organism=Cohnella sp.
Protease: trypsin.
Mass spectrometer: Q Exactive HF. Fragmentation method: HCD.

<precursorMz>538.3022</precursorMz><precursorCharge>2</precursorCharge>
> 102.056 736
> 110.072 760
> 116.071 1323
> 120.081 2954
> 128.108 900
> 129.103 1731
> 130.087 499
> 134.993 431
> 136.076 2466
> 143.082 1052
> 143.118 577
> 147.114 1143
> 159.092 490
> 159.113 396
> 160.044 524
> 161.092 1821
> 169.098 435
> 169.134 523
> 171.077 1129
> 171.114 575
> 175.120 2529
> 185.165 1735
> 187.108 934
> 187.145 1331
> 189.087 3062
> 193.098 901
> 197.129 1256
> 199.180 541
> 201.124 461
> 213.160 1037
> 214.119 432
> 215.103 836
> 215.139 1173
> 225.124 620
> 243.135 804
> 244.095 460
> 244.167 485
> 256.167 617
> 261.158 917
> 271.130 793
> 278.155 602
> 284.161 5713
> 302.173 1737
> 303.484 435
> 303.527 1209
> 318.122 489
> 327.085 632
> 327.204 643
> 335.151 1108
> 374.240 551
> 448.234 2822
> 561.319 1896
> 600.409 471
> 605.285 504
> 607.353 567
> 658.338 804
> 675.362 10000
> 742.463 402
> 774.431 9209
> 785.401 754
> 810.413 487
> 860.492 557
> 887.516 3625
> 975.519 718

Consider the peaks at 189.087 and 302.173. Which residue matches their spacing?
gap=113.086; residue=leucine or isoleucine (L/I); residue mass=113.084

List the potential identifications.
STIVNLLC[Carbamidomethyl]R (0.85); STIVNLIC[Carbamidomethyl]R (0.15)

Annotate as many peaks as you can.
y1 +R	175.12
y2 +C[Carbamidomethyl]	335.15
y3 +L	448.23
y4 +L	561.32
y5 +N	675.36
y6 +V	774.43
y7 +I	887.52
b2 +ST	189.09
b3 +I	302.17
y2-NH3	318.12
y5-NH3	658.34
b2-H2O	171.08
b3-H2O	284.16
a2	161.09
internal IV-CO	185.17
internal TI-CO	187.15
internal TI-H2O	197.13
internal IV	213.16
internal VN	214.12
internal TI	215.14
internal IVN	327.20